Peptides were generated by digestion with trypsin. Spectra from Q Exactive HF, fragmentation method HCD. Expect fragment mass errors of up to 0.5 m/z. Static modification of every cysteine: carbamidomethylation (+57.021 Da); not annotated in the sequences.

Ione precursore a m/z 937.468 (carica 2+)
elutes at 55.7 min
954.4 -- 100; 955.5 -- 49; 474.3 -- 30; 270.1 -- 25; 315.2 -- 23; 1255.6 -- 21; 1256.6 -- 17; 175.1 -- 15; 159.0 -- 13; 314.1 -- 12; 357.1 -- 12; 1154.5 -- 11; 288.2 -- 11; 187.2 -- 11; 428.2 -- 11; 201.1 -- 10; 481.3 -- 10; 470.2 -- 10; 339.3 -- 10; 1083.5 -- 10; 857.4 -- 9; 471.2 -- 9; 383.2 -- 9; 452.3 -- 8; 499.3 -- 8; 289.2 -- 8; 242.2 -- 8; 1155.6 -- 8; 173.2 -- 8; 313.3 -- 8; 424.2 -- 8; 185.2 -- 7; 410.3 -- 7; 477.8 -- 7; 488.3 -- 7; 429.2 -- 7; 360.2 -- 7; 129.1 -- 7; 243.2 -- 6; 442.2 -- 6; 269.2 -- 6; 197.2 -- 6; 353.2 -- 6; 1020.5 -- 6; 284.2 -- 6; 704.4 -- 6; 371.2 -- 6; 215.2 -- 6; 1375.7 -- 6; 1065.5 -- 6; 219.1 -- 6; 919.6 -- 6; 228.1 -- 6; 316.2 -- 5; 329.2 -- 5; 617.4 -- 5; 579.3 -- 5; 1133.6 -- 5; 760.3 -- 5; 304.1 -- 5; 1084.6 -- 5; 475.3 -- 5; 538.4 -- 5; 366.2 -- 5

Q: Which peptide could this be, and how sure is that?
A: SSIMSITAEPPGNDSIVR - confident

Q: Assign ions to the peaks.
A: 474.3 (y4), 760.3 (y7), 857.4 (y8), 954.4 (y9), 477.8 (y9²⁺), 1083.5 (y10), 1154.5 (y11), 1255.6 (y12), 288.2 (b3), 1065.5 (y10-H2O), 270.1 (b3-H2O), 488.3 (b5-H2O), 175.1 (y1 or b2), 475.3 (y4 13C), 955.5 (y9 13C), 1084.6 (y10 13C), 1155.6 (y11 13C), 1256.6 (y12 13C)

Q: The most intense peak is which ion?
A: m/z 954.4 represents y9, namely the last 9 residues (PPGNDSIVR), charge 1+.

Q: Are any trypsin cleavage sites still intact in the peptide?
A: Zero.

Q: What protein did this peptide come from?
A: Caspase recruitment domain-containing protein 11 (CARD11, Q9BXL7), residues 558 to 575.